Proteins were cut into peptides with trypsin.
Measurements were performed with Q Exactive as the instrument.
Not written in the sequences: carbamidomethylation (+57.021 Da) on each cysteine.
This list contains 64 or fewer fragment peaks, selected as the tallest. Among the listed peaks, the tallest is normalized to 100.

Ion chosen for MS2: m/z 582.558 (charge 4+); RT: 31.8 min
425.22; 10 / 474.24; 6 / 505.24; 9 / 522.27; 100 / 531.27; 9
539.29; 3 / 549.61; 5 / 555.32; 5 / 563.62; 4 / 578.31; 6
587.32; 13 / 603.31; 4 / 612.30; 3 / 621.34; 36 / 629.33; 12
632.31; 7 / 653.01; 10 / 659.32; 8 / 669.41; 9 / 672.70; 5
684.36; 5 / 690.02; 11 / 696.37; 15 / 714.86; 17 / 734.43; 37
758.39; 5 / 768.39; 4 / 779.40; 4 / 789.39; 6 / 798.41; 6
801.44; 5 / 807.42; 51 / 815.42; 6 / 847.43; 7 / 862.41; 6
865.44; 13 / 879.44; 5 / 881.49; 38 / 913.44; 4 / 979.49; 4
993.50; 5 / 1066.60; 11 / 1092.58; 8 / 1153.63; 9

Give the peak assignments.
425.22 is y3 +SYR | 522.27 is y4 +P | 621.34 is y5 +V | 734.43 is y6 +L | 881.49 is y7 +F | 1066.60 is y9 +GK | 1153.63 is y10 +S | 807.42 is y14++ | 629.33 is y17+++ +SGK | 653.01 is y18+++ +A | 505.24 is y4-NH3 | 798.41 is y14-H2O++ | 696.37 is b7-H2O | 714.86 is b14-H2O++ | 578.31 is parent-NH3++++

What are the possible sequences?
QLEASGKPESFSGKFLVPSYR
Confidence: 99%